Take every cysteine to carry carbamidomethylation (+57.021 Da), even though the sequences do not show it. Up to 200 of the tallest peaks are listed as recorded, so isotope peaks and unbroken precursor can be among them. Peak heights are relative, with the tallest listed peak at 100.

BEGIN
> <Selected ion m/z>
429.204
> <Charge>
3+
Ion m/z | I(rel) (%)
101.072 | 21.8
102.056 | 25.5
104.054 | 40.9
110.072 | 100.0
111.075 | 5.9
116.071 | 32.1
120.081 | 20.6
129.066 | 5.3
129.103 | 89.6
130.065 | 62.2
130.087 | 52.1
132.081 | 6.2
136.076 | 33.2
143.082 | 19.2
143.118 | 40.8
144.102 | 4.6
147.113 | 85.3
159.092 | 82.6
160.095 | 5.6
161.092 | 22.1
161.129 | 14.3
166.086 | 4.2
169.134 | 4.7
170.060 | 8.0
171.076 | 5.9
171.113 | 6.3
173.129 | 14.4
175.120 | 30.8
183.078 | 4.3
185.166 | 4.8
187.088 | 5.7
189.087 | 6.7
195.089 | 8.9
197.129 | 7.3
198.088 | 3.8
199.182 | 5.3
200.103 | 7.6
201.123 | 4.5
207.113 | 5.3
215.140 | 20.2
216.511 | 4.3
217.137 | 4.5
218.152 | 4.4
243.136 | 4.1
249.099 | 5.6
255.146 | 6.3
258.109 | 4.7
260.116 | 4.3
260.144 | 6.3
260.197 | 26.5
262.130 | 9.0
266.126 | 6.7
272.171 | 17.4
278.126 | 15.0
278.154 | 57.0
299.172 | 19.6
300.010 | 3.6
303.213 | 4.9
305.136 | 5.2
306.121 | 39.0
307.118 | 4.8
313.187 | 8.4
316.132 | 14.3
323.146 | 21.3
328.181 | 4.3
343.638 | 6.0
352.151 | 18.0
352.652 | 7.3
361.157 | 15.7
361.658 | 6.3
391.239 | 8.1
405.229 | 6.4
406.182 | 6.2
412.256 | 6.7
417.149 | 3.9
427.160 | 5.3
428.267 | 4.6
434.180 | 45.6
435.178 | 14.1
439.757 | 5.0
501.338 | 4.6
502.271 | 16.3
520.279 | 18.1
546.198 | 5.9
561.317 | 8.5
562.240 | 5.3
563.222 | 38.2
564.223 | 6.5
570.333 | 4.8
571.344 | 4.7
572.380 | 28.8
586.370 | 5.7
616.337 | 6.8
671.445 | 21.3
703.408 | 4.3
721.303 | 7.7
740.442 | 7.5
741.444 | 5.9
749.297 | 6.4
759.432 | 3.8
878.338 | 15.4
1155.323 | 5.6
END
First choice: QGHQEWEIMK (prob. 98%)
Mods: none
Theoretical neutral mass: 1284.5921 Da
Explained intensity: 53%
Protein's organism: Neurospora crassa
Order not shown by the fragments: Q1-H3, Q4-W6
Explained peaks:
- 110.07: H immonium
- 129.10: y1-H2O
- 147.11: y1
- 159.09: W immonium
- 278.15: y2
- 130.09: y1-NH3
- 434.18: b4-NH3
- 104.05: M immonium
- 306.12: b3-NH3
- 563.22: b5-NH3
- 102.06: E immonium
- 101.07: a1
- 323.15: b3
- 215.14: internal EI-CO
- 520.28: y4
- 502.27: y4-H2O
- 878.34: b7-NH3
- 316.13: internal EW
- 195.09: internal GH
- 391.24: y3
- 266.13: internal HQ
- 564.22: b5-NH3 isotope
- 749.30: b6-NH3
- 260.14: y2-H2O
- 111.08: H immonium isotope
- 160.10: W immonium isotope
- 562.24: b5-H2O
- 305.14: b3-H2O
- 258.11: internal QE
- 243.14: internal EI

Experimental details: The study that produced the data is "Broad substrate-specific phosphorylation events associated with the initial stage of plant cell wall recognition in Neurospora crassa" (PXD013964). Material from Neurospora crassa was analysed. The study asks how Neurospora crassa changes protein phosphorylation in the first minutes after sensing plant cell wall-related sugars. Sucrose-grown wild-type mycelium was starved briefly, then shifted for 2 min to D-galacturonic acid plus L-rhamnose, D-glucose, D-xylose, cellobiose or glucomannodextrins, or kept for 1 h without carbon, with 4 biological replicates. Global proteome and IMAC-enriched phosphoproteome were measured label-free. Conditions of this sample: strain: FGSC 2489; genotype: wild type; medium: Vogel's salts, pre-grown on 2% sucrose; treatment: cellobiose; dose: 0.5%; time: 2 minute. Proteolytic enzyme: trypsin. The spectra were recorded on Q Exactive.